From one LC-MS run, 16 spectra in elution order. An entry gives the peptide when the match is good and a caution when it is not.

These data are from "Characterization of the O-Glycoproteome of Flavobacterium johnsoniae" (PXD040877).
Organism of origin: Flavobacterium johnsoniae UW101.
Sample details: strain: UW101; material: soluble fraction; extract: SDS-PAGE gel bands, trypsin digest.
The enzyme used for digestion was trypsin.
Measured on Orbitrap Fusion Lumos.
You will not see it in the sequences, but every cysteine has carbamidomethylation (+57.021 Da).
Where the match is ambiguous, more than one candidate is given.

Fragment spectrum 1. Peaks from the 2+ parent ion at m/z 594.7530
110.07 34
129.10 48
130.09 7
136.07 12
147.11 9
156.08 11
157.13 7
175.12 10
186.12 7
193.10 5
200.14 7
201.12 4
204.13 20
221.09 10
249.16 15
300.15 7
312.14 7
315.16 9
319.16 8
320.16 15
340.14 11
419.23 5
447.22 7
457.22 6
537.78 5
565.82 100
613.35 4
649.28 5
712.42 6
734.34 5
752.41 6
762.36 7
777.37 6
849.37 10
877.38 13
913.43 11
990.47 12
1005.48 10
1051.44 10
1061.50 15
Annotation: {"147.11": "y1", "204.13": "y2", "447.22": "y4", "734.34": "y6", "849.37": "y7", "1051.44": "y8", "340.14": "b2", "129.10": "y1-H2O", "130.09": "y1-NH3", "186.12": "y2-H2O", "315.16": "y3-H2O", "312.14": "a2", "110.07": "imm(H)"}
Matches: {"HW[Oxidation]DTWNEGK": "favoured"}

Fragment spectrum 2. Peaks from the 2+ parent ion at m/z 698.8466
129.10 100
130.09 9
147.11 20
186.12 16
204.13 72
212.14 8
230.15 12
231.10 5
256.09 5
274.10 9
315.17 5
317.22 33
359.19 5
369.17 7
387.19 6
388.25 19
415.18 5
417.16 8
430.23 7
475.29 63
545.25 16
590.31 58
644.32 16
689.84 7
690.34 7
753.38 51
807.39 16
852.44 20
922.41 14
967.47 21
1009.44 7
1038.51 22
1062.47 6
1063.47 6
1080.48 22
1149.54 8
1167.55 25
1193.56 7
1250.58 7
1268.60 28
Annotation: {"147.11": "y1", "204.13": "y2", "317.22": "y3", "388.25": "y4", "475.29": "y5", "590.31": "y6", "753.38": "y7", "852.44": "y8", "967.47": "y9", "1038.51": "y10", "1167.55": "y11", "1268.60": "y12", "230.15": "b2", "359.19": "b3", "430.23": "b4", "545.25": "b5", "644.32": "b6", "807.39": "b7", "922.41": "b8", "1009.44": "b9", "1080.48": "b10", "1193.56": "b11", "1250.58": "b12", "129.10": "y1-H2O", "130.09": "y1-NH3", "186.12": "y2-H2O", "1149.54": "y11-H2O", "212.14": "b2-H2O", "1062.47": "b10-H2O", "689.84": "precursor-H2O(2+)", "690.34": "precursor-NH3(2+)", "231.10": "int. TE", "256.09": "int. N[Deamidated]SA-H2O", "274.10": "int. N[Deamidated]SA", "387.19": "int. N[Deamidated]SAL", "415.18": "int. EADV", "417.16": "int. TEAD", "1063.47": "b10-H2O 13C"}
Matches: {"KTEADVYN[Deamidated]SALGK": "secure"}

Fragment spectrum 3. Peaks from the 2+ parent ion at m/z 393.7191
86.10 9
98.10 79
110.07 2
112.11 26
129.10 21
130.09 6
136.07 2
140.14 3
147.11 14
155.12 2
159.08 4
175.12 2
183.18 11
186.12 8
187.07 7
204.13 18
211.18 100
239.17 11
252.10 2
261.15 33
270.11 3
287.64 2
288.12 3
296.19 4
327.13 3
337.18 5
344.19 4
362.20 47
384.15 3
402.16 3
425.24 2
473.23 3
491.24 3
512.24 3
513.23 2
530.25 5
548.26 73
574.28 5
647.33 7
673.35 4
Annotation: {"147.11": "y1", "204.13": "y2", "261.15": "y3", "362.20": "y4", "491.24": "y5", "548.26": "y6", "647.33": "y7", "239.17": "b2", "296.19": "b3", "425.24": "b4", "129.10": "y1-H2O", "130.09": "y1-NH3", "186.12": "y2-H2O", "344.19": "y4-H2O", "473.23": "y5-H2O", "530.25": "y6-H2O", "112.11": "a1", "211.18": "a2", "159.08": "int. TG", "187.07": "int. GE", "270.11": "int. GET-H2O", "288.12": "int. GET", "86.10": "imm(L/I)"}
Matches: {"[Delta:H(2)C(2)]-IVGETGGK": "favoured"}

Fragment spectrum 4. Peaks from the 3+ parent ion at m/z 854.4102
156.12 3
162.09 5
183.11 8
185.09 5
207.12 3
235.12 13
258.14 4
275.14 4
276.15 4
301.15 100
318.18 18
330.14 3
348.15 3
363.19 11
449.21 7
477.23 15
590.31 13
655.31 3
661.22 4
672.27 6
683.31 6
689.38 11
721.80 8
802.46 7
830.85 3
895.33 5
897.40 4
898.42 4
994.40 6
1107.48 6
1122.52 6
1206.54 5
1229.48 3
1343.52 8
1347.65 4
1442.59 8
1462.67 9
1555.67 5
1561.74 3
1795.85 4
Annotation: {"276.15": "y2", "363.19": "y3", "477.23": "y4", "590.31": "y5", "689.38": "y6", "802.46": "y7", "1347.65": "y12", "1462.67": "y13", "1561.74": "y14", "1795.85": "y16", "898.42": "y16(2+)", "1122.52": "y20(2+)", "318.18": "b2", "830.85": "b14(2+)", "258.14": "y2-H2O", "301.15": "b2-NH3", "162.09": "a1", "185.09": "int. PS", "207.12": "int. PH-CO", "235.12": "int. PH", "330.14": "int. PSY-H2O", "348.15": "int. PSY", "683.31": "int. PSYTPH"}
Matches: {"[Delta:H(2)C(2)]-YKPSYTPHVDCGDNVIVINSEK": "uncertain"}

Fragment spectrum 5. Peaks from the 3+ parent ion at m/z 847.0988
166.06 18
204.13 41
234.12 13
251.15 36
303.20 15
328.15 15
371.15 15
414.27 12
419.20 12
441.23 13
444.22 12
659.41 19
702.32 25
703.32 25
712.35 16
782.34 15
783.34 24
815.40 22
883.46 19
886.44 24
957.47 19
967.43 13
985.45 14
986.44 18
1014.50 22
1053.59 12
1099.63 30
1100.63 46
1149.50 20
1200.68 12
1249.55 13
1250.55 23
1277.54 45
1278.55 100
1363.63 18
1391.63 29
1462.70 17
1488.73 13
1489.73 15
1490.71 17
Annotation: {"659.41": "y6", "1099.63": "y10", "1200.68": "y11", "251.15": "b2", "702.32": "b6", "815.40": "b7", "886.44": "b8", "957.47": "b9", "328.15": "int. PTE", "441.23": "int. PTEI", "703.32": "b6 13C", "1100.63": "y10 13C"}
Matches: {"IHSSYNLAAM[Oxidation]SFTPTEIAAEIKK as its M+1 isotope": "probable"}

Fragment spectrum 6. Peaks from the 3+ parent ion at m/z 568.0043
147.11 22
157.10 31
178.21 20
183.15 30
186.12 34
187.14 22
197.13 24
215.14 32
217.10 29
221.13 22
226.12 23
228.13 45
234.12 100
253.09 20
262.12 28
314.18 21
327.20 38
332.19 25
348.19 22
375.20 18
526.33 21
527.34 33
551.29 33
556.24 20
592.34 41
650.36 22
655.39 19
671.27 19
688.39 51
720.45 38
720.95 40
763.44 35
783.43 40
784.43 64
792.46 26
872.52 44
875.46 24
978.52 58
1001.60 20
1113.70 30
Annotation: {"147.11": "y1", "688.39": "y6", "872.52": "y8", "1113.70": "y10", "720.45": "y13(2+)", "262.12": "b2", "375.20": "b3", "655.39": "y12-NH3(2+)", "234.12": "a2", "327.20": "int. INV", "720.95": "y13(2+) 13C"}
Matches: {"NFINVLKALGLENKK as its M+1 isotope": "probable"}

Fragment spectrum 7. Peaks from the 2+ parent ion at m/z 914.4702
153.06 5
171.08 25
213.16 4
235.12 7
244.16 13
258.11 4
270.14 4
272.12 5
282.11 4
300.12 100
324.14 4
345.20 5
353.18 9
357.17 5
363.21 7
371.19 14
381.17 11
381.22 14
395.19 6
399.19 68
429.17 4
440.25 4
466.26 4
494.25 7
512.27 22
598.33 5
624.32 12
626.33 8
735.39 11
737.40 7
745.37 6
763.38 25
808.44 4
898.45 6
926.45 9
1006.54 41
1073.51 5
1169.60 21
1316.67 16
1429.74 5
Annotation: {"244.16": "y2", "381.22": "y3", "624.32": "y5", "737.40": "y6", "808.44": "y7", "1006.54": "y9", "1169.60": "y10", "1316.67": "y11", "1429.74": "y12", "171.08": "b2", "300.12": "b3", "399.19": "b4", "512.27": "b5", "363.21": "y3-H2O", "153.06": "b2-H2O", "282.11": "b3-H2O", "494.25": "b5-H2O", "272.12": "a3", "371.19": "a4", "213.16": "int. VL", "235.12": "int. HP", "270.14": "int. PTA", "324.14": "int. WH", "381.17": "int. GWH", "440.25": "int. PTAIG", "626.33": "int. PTAIGW"}
Matches: {"[Acetyl]-GAEVLFYPTAIGWHPK": "favoured"}

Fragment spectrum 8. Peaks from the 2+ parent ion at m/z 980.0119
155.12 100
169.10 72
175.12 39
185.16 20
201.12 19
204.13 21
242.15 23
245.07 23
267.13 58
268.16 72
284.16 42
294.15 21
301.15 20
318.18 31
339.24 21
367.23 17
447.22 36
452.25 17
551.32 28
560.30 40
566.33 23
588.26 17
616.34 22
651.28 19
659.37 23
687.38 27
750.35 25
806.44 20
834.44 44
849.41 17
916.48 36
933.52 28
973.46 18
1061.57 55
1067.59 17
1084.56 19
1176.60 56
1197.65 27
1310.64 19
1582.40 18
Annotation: {"204.13": "y2", "318.18": "y3", "447.22": "y4", "560.30": "y5", "659.37": "y6", "806.44": "y7", "284.16": "b2", "452.25": "b4", "551.32": "b5", "301.15": "y3-NH3", "267.13": "b2-NH3", "268.16": "int. PAV", "367.23": "int. PAVV"}
Matches: {"[Delta:H(2)C(2)]-EKPAVVSGMDLFVIENGK": "favoured"}

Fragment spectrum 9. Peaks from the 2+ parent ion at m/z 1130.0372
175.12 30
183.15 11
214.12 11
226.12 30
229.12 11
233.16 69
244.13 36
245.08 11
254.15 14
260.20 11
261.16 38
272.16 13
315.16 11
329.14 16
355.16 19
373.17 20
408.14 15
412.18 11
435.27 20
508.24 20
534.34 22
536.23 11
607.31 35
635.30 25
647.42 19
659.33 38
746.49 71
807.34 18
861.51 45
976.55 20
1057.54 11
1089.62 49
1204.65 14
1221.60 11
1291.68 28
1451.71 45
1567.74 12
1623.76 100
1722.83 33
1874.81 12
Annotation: {"175.12": "y1", "435.27": "y3", "534.34": "y4", "647.42": "y5", "746.49": "y6", "861.51": "y7", "976.55": "y8", "1089.62": "y9", "1204.65": "y10", "1291.68": "y11", "1451.71": "y12", "1623.76": "y14", "1722.83": "y15", "244.13": "b2", "373.17": "b3", "536.23": "b4", "635.30": "b5", "807.34": "b7", "226.12": "b2-H2O", "355.16": "b3-H2O", "508.24": "a4", "607.31": "a5", "229.12": "int. DI", "233.16": "int. FL-CO", "245.08": "int. DE", "261.16": "int. FL", "408.14": "int. DEY"}
Matches: {"KDEYVGDCSDIDDVIVFLR as its M+1 isotope": "probable"}

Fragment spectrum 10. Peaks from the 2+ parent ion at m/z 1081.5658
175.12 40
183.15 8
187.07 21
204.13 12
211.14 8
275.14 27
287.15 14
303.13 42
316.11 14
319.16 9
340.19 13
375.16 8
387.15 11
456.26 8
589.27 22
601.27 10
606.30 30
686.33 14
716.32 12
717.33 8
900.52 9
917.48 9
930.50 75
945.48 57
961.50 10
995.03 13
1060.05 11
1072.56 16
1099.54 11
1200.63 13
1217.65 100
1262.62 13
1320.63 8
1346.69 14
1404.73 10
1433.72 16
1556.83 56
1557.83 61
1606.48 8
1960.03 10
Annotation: {"175.12": "y1", "900.52": "y9", "1217.65": "y12", "1346.69": "y13", "1556.83": "y15", "930.50": "y17(2+)", "995.03": "y18(2+)", "303.13": "b2", "606.30": "b4", "945.48": "b7", "1099.54": "b9", "1262.62": "b10", "456.26": "y4-NH3", "1200.63": "y12-NH3", "589.27": "b4-NH3", "686.33": "b5-NH3", "275.14": "a2", "917.48": "a7", "1072.56": "precursor-H2O(2+)", "183.15": "int. PL-CO", "211.14": "int. PL", "340.19": "int. PLE", "375.16": "int. PGYG", "1557.83": "y15 13C"}
Matches: {"[Delta:H(2)C(2)]-FEFRPLEPGYGLTVGNALR": "uncertain"}

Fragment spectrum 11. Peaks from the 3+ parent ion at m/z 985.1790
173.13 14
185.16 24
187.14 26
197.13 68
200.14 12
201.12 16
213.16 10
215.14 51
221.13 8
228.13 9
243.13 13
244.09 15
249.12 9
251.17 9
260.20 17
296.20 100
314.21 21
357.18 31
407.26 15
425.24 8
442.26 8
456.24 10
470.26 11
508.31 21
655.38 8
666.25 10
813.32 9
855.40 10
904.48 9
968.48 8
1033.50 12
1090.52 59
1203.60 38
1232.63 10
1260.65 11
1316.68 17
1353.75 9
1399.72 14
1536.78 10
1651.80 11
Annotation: {"260.20": "y2", "407.26": "y3", "508.31": "y4", "655.38": "y5", "1033.50": "y9", "1090.52": "y10", "1203.60": "y11", "1316.68": "y12", "215.14": "b2", "314.21": "b3", "1353.75": "b12", "1399.72": "y13-CH4SO", "1536.78": "y14-CH4SO", "1651.80": "y15-CH4SO", "197.13": "b2-H2O", "296.20": "b3-H2O", "187.14": "a2", "173.13": "int. TV-CO", "185.16": "int. VI-CO", "200.14": "int. NI-CO", "201.12": "int. TV", "213.16": "int. VI", "221.13": "int. TF-CO", "228.13": "int. NI", "243.13": "int. IE", "244.09": "int. EN", "249.12": "int. TF", "357.18": "int. IEN", "456.24": "int. VIEN", "470.26": "int. IENI"}
Matches: {"ITVIENILDKVDHM[Oxidation]IIGGGM[Dioxidation]TFTFIK": "outside chance"}

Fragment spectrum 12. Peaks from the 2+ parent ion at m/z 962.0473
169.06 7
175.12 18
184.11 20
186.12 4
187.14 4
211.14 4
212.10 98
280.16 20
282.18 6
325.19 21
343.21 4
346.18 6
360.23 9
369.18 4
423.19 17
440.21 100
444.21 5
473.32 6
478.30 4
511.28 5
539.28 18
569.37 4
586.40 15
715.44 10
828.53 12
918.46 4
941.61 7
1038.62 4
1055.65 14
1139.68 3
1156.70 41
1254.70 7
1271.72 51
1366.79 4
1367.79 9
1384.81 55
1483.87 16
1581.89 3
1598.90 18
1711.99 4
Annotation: {"175.12": "y1", "360.23": "y3", "473.32": "y4", "586.40": "y5", "715.44": "y6", "828.53": "y7", "941.61": "y8", "1055.65": "y9", "1156.70": "y10", "1271.72": "y11", "1384.81": "y12", "1483.87": "y13", "1598.90": "y14", "1711.99": "y15", "212.10": "b2", "325.19": "b3", "440.21": "b4", "539.28": "b5", "343.21": "y3-NH3", "569.37": "y5-NH3", "1038.62": "y9-NH3", "1254.70": "y11-NH3", "1367.79": "y12-NH3", "1581.89": "y14-NH3", "423.19": "b4-NH3", "184.11": "a2", "511.28": "a5", "186.12": "int. GK", "444.21": "int. LDTN"}
Matches: {"[Delta:H(2)C(2)]-ANIDVLDTNLLELLGKR": "probable"}

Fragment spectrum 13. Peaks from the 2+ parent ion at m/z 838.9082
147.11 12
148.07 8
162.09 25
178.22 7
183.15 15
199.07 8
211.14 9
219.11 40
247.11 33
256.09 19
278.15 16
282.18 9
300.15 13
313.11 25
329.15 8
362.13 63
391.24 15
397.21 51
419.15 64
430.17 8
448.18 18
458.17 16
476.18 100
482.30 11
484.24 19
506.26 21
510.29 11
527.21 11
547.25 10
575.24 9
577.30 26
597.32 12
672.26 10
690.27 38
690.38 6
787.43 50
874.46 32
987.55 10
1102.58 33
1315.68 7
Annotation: {"147.11": "y1", "278.15": "y2", "391.24": "y3", "506.26": "y4", "577.30": "y5", "690.38": "y6", "787.43": "y7", "874.46": "y8", "987.55": "y9", "1102.58": "y10", "1315.68": "y13", "247.11": "b2", "362.13": "b3", "419.15": "b4", "476.18": "b5", "575.24": "b6", "690.27": "b7", "458.17": "b5-H2O", "672.26": "b7-H2O", "162.09": "a1", "219.11": "a2", "448.18": "a5", "547.25": "a6", "183.15": "int. PI-CO", "211.14": "int. PI", "282.18": "int. PIA", "300.15": "int. IAD", "329.15": "int. DGGV", "397.21": "int. PIAD", "510.29": "int. PIADL"}
Matches: {"[Delta:H(2)C(2)]-YGDGGVDLSPIADLMK": "probable"}

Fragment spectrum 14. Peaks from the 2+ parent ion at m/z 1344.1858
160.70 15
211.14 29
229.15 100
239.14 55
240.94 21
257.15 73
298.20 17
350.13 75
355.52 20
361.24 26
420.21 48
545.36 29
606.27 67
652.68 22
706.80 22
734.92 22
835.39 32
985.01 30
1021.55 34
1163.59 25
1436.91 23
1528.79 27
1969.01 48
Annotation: {"361.24": "y3", "545.36": "y5", "1021.55": "y9", "1528.79": "y14", "1969.01": "y18", "985.01": "y18(2+)", "257.15": "b2", "420.21": "b3", "606.27": "b5", "239.14": "b2-H2O", "229.15": "a2", "211.14": "int. LP", "350.13": "int. YAD"}
Matches: {"[Acetyl]-TLYADLPLTEGEAHIVDFDLATLK": "uncertain"}

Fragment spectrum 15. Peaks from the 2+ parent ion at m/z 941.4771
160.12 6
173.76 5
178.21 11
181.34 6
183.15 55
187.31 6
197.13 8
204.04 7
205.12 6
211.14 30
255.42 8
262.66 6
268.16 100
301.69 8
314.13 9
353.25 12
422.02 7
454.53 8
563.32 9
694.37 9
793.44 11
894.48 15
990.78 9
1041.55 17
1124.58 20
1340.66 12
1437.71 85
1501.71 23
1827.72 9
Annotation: {"563.32": "y5", "793.44": "y7", "894.48": "y8", "1041.55": "y9", "1501.71": "y13", "211.14": "b2", "268.16": "b3", "694.37": "b7", "1124.58": "y10-CH4SO", "1340.66": "y12-CH4SO", "1437.71": "y13-CH4SO", "183.15": "a2", "314.13": "int. PTD"}
Matches: {"[Delta:H(2)C(2)]-ALGIPTDM[Oxidation]FTVMFAIGR": "probable"}

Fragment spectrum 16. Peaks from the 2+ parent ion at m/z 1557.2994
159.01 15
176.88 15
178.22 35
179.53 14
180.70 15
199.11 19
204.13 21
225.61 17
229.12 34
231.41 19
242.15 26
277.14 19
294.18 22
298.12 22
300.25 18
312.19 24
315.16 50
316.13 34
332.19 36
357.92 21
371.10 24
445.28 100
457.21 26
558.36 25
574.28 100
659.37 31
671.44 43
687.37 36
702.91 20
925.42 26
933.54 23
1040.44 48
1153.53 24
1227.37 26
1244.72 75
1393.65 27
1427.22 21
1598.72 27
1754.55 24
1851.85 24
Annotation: {"204.13": "y2", "332.19": "y3", "445.28": "y4", "558.36": "y5", "671.44": "y6", "933.54": "y8", "1244.72": "y11", "229.12": "b2", "457.21": "b4", "925.42": "b8", "1040.44": "b9", "1153.53": "b10", "315.16": "y3-NH3", "1851.85": "b18-NH3", "199.11": "int. PT", "242.15": "int. LQ", "294.18": "int. PTL-H2O", "298.12": "int. PMS-H2O", "312.19": "int. PTL", "316.13": "int. PMS", "574.28": "int. PTLFD", "687.37": "int. PTLFDL"}
Matches: {"DIMPMSIHDLGNSSVATVPTLFDLILQGK as its M+1 isotope": "favoured", "DIMPMSIHDLGN[Deamidated]SSVATVPTLFDLILQGK": "outside chance"}
The 1 Da shift has two readings: isotope or deamidation.